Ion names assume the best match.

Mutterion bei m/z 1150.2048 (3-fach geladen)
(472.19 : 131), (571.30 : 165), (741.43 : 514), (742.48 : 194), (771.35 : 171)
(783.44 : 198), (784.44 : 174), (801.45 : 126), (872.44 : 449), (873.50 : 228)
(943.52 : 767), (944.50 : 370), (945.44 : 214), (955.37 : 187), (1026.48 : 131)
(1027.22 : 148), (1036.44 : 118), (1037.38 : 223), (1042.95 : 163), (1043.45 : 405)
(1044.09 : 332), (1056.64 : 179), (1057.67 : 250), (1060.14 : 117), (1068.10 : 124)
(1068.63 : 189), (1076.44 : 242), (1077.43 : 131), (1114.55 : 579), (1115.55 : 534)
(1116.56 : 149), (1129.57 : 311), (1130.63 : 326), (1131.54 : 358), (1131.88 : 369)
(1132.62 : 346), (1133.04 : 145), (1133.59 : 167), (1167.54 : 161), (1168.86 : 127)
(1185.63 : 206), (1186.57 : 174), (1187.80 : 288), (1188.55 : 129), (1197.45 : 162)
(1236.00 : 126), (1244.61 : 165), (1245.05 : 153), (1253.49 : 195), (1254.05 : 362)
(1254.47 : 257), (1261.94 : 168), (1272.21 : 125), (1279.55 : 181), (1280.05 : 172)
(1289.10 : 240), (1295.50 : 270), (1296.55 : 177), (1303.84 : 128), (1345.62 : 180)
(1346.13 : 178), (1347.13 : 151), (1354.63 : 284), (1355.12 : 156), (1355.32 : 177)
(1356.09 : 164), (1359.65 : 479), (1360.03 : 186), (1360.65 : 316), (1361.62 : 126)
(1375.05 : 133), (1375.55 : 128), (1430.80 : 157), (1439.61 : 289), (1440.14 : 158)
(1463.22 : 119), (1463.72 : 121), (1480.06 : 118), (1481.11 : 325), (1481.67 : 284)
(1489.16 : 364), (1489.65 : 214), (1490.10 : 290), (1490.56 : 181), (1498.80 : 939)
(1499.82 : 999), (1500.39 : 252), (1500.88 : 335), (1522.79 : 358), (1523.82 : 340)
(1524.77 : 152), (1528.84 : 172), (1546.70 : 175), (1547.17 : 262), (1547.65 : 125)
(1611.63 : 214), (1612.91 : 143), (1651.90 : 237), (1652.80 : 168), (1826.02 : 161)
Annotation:
472.19,y4
571.30,y5
741.43,y7
872.44,y8
943.52,y9
1056.64,y10
1359.65,y13
1522.79,y14
1375.55,y25(2+)
1076.44,b9
1481.67,b13
1131.88,b20(2+)
1197.45,b21(2+)
1253.49,b22(2+)
1289.10,b23(2+)
1354.63,b24(2+)
1439.61,b26(2+)
1489.16,b27(2+)
1547.17,b28(2+)
1279.55,b11-NH3
1036.44,b18-H2O(2+)
1244.61,b22-H2O(2+)
1280.05,b23-H2O(2+)
1345.62,b24-H2O(2+)
1430.80,b26-H2O(2+)
1651.90,b30(2+) or y15
742.48,y7+i
873.50,y8+i
944.50,y9+i
1077.43,b9+i
1523.82,y14+i
Putative peptide: VLDKNEDN(deam)FGYNAQTSEYGDMIAMGIVDPLK
Chance of being right: 50%
Other candidates: VLDKNEDNFGYN(deam)AQTSEYGDMIAMGIVDPLK (20%); VLDKN(deam)EDNFGYNAQTSEYGDMIAMGIVDPLK (15%); other (15%)
Observed mass: 3447.593 Da

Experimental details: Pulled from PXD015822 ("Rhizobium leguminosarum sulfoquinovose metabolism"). The specimen is from Rhizobium cf. leguminosarum. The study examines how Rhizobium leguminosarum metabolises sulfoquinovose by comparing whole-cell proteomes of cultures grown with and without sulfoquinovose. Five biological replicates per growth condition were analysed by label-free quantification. Recorded for this sample: material: whole cell lysate; treatment: sulfoquinovose. Peptides were generated by digestion with trypsin. Acquisition: CID on LTQ Orbitrap Elite. Fragment tolerance: 0.5 m/z.